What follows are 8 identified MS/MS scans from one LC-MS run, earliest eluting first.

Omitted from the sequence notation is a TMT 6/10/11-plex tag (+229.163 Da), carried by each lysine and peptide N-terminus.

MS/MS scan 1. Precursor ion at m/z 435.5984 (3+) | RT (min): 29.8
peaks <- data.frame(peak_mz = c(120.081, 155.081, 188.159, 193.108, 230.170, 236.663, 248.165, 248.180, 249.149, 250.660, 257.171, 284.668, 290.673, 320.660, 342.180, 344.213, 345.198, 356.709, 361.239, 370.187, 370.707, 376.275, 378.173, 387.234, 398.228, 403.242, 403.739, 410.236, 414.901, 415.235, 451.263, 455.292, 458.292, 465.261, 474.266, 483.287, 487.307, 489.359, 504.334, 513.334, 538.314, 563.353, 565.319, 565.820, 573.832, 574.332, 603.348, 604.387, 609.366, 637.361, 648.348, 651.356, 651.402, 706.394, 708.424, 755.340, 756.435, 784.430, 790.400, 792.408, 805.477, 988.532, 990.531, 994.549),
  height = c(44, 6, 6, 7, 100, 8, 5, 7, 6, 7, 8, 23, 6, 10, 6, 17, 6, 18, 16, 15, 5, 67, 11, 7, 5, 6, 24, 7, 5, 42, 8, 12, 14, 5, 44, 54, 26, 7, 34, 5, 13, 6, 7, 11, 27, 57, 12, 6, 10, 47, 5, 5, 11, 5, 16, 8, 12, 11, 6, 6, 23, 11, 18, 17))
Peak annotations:
120.081: immonium F
230.170: tag ion
250.660: b2^2
290.673: b3-17^2
344.213: b1
376.275: y1
403.242: y5^2
465.261: b6^2
483.287: b2-17
487.307: y2-17
504.334: y2
637.361: b4-17
651.402: y3
708.424: y4
784.430: b5-17
805.477: y5
Match: NRPGFQK
Confidence: 99%
PTMs: only the fixed ones; Formula: C53[13C]8H99N15[15N]2O14; Bond coverage: 6 of 6; Measured neutral mass: 1303.773 Da

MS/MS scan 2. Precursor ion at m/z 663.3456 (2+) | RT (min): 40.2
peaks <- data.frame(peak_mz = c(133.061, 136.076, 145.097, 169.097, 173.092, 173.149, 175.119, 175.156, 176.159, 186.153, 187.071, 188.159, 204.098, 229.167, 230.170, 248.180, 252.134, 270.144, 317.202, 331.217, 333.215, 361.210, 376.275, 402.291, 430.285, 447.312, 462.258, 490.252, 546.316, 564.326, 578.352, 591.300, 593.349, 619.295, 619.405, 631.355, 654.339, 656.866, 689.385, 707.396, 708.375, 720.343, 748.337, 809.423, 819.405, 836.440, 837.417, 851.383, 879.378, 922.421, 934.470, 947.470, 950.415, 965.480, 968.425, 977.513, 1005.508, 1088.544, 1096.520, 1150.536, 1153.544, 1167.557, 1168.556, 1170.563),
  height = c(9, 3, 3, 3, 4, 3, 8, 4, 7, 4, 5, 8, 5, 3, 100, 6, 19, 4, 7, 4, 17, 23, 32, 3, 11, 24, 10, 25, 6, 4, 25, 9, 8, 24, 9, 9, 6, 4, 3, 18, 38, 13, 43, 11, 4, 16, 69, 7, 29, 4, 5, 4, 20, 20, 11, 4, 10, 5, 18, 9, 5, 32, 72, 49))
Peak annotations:
230.170: tag ion
333.215: a1
361.210: b1
376.275: y1
430.285: y2-17
447.312: y2
462.258: a2
490.252: b2
578.352: y3
591.300: a3
619.295: b3
654.339: precursor-18^2
689.385: y4-18
707.396: y4
720.343: a4
748.337: b4
819.405: y5-17
836.440: y5
851.383: a5
879.378: b5
922.421: a6
947.470: y6-18
950.415: b6
965.480: y6
Match: MEEEMAK
Confidence: 99%
PTMs: only the fixed ones; Formula: C50[13C]8H98N10[15N]2O18S2; Bond coverage: 6 of 6; Measured neutral mass: 1324.677 Da

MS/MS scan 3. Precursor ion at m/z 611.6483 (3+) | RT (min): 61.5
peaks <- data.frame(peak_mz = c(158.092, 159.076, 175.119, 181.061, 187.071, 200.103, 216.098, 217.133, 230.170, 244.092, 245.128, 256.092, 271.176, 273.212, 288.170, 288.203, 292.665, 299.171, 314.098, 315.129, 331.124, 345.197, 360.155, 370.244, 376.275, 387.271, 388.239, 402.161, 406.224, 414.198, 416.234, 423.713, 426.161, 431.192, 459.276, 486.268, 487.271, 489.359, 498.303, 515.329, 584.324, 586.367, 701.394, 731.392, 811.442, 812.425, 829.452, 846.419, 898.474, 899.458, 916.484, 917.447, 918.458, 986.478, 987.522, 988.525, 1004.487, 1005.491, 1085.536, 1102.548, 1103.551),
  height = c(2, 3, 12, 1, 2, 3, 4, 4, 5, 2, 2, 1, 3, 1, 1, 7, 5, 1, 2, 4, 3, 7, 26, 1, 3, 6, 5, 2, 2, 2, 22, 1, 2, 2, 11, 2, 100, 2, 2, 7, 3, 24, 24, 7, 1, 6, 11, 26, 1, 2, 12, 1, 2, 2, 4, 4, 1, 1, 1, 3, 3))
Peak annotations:
158.092: y1-17
159.076: int(AS)
175.119: y1
187.071: int(DA)
200.103: int(AQ)
216.098: int(SQ)
217.133: int(PF-28)
230.170: tag ion
244.092: int(QD)
245.128: int(PF)
271.176: y2-17
288.203: y2
299.171: int(AQV)
315.129: int(QDA)
331.124: int(SQD)
345.197: b1
360.155: int(PFD)
370.244: y3-17
387.271: y3
388.239: a2
402.161: int(DASQ)
406.224: y7-18^2
414.198: int(DAQV)
416.234: b2
431.192: int(APFD)
459.276: a3
487.271: b3
498.303: y4-17
515.329: y4
584.324: b4
586.367: y5
701.394: y6
731.392: b5
811.442: y7-18
812.425: y7-17
829.452: y7
846.419: b6
898.474: y8-18
916.484: y8
917.447: b7
986.478: b8-18
987.522: y9
988.525: y9+i
1004.487: b8
1005.491: b8+i
1102.548: y10
1103.551: y10+i
Match: DAAPFDASQDAQVLR
Confidence: 99%
PTMs: only the fixed ones; Formula: C76[13C]4H126N21[15N]O27; Bond coverage: 14 of 14; Measured neutral mass: 1831.923 Da

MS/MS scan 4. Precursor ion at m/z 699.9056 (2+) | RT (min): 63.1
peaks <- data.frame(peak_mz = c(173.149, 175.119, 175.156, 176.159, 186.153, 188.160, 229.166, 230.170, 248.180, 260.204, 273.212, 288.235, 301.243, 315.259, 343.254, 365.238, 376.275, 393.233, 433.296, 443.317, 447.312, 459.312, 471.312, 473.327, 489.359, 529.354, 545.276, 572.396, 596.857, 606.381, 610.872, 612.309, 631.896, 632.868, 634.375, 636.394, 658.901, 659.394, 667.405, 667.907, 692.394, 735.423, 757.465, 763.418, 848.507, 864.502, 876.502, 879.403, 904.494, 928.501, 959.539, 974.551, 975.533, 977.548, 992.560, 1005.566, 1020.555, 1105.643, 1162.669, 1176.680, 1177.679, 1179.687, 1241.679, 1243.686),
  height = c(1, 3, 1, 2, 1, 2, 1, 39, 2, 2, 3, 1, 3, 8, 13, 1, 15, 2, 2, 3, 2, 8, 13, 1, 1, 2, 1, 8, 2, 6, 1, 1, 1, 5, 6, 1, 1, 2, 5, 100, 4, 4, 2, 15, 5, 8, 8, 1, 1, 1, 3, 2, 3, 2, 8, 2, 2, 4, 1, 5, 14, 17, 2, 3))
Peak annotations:
230.170: tag ion
315.259: a1
343.254: b1
376.275: y1
443.317: a2
459.312: y2-64
471.312: b2
572.396: y3-64
606.381: a3
634.375: b3
636.394: y3
667.907: precursor-64^2
735.423: a4
763.418: b4
848.507: a5
864.502: y5-64
876.502: b5
928.501: y5
959.539: b6-64
992.560: y6-64
Match: LQYELM[+15.9949]K
Confidence: 98%
PTMs: oxidation on M6; Formula: C58[13C]8H109N11[15N]2O17S; Bond coverage: 6 of 6; Measured neutral mass: 1397.797 Da

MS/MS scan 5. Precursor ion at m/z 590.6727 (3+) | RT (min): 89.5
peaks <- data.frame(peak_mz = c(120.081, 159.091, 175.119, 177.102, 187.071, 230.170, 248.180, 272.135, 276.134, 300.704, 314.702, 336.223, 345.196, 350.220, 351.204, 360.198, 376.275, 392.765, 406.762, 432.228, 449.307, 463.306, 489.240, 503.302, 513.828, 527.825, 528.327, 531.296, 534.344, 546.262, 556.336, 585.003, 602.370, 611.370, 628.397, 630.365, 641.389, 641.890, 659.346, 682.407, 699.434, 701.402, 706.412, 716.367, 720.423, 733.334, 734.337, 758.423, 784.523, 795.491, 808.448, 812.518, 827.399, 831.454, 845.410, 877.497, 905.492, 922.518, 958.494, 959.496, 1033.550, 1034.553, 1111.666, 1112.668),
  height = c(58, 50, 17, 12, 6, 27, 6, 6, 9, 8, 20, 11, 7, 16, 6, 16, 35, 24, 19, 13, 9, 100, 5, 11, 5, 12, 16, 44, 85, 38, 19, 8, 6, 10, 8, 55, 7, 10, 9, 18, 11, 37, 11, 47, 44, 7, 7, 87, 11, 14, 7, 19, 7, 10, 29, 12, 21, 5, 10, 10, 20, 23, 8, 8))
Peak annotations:
175.119: y1
230.170: tag ion
272.135: y2-17
314.702: b3^2
350.220: b4^2
360.198: y3
406.762: b5^2
463.306: b6^2
489.240: y4
527.825: b7^2
528.327: b7^2+i
546.262: y5
556.336: b8^2
585.003: precursor-17^3
611.370: b3-17
628.397: b3
641.389: b10^2
641.890: b10^2+i
659.346: y6
682.407: b4-17
699.434: b4
716.367: y7
784.523: a5
795.491: b5-17
812.518: b5
827.399: y8-18
845.410: y8
958.494: y9
959.496: y9+i
1111.666: b8
1112.668: b8+i
Match: RIEALLEGLGEANR
Confidence: 99%
PTMs: only the fixed ones; Formula: C73[13C]4H133N22[15N]O24; Bond coverage: 10 of 13; Measured neutral mass: 1768.996 Da

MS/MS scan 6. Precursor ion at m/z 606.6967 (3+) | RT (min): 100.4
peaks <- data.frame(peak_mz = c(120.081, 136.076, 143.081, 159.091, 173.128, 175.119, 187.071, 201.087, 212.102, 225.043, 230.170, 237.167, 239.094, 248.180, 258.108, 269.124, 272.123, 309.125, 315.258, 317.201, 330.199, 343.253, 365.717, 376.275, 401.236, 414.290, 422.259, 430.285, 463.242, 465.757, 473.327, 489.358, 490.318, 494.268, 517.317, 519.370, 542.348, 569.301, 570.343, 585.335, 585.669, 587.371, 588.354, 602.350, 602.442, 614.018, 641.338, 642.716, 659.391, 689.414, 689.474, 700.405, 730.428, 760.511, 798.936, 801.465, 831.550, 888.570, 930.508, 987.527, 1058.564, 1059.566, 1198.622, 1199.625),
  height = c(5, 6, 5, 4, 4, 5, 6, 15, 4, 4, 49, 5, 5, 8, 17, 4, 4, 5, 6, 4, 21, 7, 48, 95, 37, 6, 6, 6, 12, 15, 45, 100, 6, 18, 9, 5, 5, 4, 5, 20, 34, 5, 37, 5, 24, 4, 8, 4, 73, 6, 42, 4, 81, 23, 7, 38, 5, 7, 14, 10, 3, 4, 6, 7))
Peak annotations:
143.081: int(AA)
187.071: int(EG)
201.087: int(AE)
230.170: tag ion
258.108: int(AEG)
272.123: int(AAE)
317.201: b1
376.275: y1
430.285: b2
489.358: y2
517.317: b3
570.343: b4-18
588.354: b4
602.442: y3
659.391: b5
689.474: y4
730.428: b6
760.511: y5
801.465: b7
831.550: y6
888.570: y7
930.508: b8
987.527: b9
1058.564: b10
1059.566: b10+i
1198.622: b12-18
1199.625: b12-18+i
Match: SLSAAAAEGAASLLK
Confidence: 99%
PTMs: only the fixed ones; Formula: C74[13C]8H142N18[15N]2O25; Bond coverage: 14 of 14; Measured neutral mass: 1817.068 Da

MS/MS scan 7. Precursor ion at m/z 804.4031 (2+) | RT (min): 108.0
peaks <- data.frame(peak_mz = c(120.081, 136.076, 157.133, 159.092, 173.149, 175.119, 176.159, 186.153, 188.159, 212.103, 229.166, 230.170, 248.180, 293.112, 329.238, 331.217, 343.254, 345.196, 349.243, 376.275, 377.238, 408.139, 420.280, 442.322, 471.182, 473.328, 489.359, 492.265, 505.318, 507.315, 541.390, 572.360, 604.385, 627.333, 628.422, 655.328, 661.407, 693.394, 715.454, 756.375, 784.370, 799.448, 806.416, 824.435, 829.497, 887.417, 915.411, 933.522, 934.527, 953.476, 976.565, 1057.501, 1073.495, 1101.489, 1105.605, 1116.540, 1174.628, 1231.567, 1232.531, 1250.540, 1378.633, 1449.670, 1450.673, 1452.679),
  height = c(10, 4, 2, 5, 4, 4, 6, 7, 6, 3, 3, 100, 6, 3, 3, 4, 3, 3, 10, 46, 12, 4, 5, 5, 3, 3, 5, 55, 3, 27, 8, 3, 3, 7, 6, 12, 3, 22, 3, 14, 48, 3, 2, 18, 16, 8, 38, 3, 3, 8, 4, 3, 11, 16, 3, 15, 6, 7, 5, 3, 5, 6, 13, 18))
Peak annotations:
120.081: immonium F
136.076: immonium Y
159.092: immonium W
230.170: tag ion
293.112: int(YE)
349.243: a1
376.275: y1
377.238: b1
408.139: int(DYE)
492.265: b2
507.315: y2
627.333: a3
655.328: b3
693.394: y3
756.375: a4
784.370: b4
824.435: y4
887.417: a5
915.411: b5
953.476: y5
1073.495: a6
1101.489: b6
1116.540: y6
1231.567: y7
1232.531: b7
Match: FDYEMWMK
Confidence: 99%
PTMs: only the fixed ones; Formula: C70[13C]8H112N12[15N]2O18S2; Bond coverage: 7 of 7; Measured neutral mass: 1606.792 Da

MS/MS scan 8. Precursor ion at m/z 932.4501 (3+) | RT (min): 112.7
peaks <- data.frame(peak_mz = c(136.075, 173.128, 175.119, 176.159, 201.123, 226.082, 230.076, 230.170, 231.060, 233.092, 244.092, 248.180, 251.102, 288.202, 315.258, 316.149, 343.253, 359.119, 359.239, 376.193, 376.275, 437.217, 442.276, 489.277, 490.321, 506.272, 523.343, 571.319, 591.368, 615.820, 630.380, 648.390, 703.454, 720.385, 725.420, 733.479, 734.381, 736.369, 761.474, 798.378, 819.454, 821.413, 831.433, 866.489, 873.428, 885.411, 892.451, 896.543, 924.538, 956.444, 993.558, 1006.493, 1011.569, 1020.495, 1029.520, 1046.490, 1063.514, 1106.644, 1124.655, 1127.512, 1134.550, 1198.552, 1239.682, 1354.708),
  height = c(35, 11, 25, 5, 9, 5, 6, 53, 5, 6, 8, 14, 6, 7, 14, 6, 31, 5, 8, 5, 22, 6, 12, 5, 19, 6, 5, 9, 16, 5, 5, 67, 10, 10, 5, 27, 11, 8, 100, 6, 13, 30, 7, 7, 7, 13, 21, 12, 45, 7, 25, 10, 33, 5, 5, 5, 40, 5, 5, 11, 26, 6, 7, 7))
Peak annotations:
136.075: immonium Y
173.128: int(SL-28)
175.119: y1
201.123: int(SL)
226.082: int(NE-18)
230.076: int(DN)
230.170: tag ion
231.060: int(DD)
233.092: int(YS-18)
244.092: int(NE)
251.102: int(YS)
288.202: y2
315.258: a1
316.149: int(SLD)
343.253: b1
359.119: int(DNE)
359.239: y3
442.276: y4-64
490.321: b2
506.272: y4
571.319: y5-64
591.368: b3
630.380: b4-18
648.390: b4
733.479: a5
734.381: y6-64
761.474: b5
798.378: y6
821.413: y7-64
885.411: y7
892.451: y8-64
896.543: a6
924.538: b6
956.444: y8
993.558: b7-18
1006.493: y9-64
1011.569: b7
1063.514: y10-64
1106.644: b8-18
1124.655: b8
1127.512: y10
1134.550: y11-64
1198.552: y11
1239.682: b9
1354.708: b10
Match: IFTGLYSLDDNEAGNASYEM[+15.9949]ALR
Confidence: 99%
PTMs: oxidation on M20; Formula: C119[13C]4H188N29[15N]O42S; Bond coverage: 19 of 22; Measured neutral mass: 2794.328 Da

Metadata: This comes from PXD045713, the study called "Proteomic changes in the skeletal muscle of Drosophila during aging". The biological source of the sample is Drosophila melanogaster. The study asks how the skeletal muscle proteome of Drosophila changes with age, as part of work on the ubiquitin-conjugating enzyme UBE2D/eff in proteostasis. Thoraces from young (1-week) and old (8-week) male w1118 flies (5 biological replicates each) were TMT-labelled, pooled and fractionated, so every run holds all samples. Recorded for this sample: run type: fraction series; strain: w1118; material: thorax (skeletal muscle), male; mixed conditions: age 1 week and 8 weeks; fraction: 1. Cleavage enzyme: trypsin. The mass spectrometer used was Orbitrap Fusion, with HCD as the fragmentation method.